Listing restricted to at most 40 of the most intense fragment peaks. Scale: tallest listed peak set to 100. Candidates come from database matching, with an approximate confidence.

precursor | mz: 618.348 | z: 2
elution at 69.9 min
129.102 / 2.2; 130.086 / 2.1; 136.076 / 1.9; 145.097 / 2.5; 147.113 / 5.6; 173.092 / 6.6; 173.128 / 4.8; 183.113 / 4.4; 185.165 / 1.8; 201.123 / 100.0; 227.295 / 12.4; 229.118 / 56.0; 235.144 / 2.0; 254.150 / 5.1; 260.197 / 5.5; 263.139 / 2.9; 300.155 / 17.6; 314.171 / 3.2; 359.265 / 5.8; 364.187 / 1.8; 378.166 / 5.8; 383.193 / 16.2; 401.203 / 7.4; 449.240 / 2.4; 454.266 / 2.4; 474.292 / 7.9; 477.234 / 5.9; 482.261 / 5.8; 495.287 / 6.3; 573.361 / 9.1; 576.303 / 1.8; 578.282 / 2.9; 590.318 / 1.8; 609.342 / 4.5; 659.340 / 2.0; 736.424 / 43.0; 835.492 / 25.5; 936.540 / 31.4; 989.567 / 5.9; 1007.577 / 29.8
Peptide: DLATVYVDVLK
Probability: 99%
Modified residues: none
Calculated mass: 1234.6809 Da
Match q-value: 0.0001
Source protein: Apolipoprotein A-I (APOA1, P02647)
Residues: 37-47
Organism: Homo sapiens
Order not shown by the fragments: D1-L2
Peak identities:
129.102 / 2.2 <y1-H2O>; 130.086 / 2.1 <y1-NH3>; 136.076 / 1.9 <imm Y>; 145.097 / 2.5 <int(AT-CO)>; 147.113 / 5.6 <y1>; 173.092 / 6.6 <int(AT)>; 173.128 / 4.8 <none>; 183.113 / 4.4 <none>; 185.165 / 1.8 <none>; 201.123 / 100.0 <a2>; 227.295 / 12.4 <none>; 229.118 / 56.0 <b2>; 235.144 / 2.0 <int(VY-CO)>; 254.150 / 5.1 <none>; 260.197 / 5.5 <y2>; 263.139 / 2.9 <int(VY)>; 300.155 / 17.6 <b3>; 314.171 / 3.2 <int(VDV)>; 359.265 / 5.8 <y3>; 364.187 / 1.8 <int(TVY)>; 378.166 / 5.8 <int(YVD)>; 383.193 / 16.2 <b4-H2O>; 401.203 / 7.4 <b4>; 449.240 / 2.4 <none>; 454.266 / 2.4 <none>; 474.292 / 7.9 <y4>; 477.234 / 5.9 <int(VYVD)>; 482.261 / 5.8 <b5-H2O>; 495.287 / 6.3 <y9-H2O 2+>; 573.361 / 9.1 <y5>; 576.303 / 1.8 <none>; 578.282 / 2.9 <none>; 590.318 / 1.8 <none>; 609.342 / 4.5 <precursor-H2O 2+>; 659.340 / 2.0 <none>; 736.424 / 43.0 <y6>; 835.492 / 25.5 <y7>; 936.540 / 31.4 <y8>; 989.567 / 5.9 <y9-H2O>; 1007.577 / 29.8 <y9>

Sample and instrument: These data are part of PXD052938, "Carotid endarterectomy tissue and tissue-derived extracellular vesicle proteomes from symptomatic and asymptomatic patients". Source organism: Homo sapiens. Protein cleavage by trypsin. Run on Orbitrap Exploris 480, fragmented with HCD.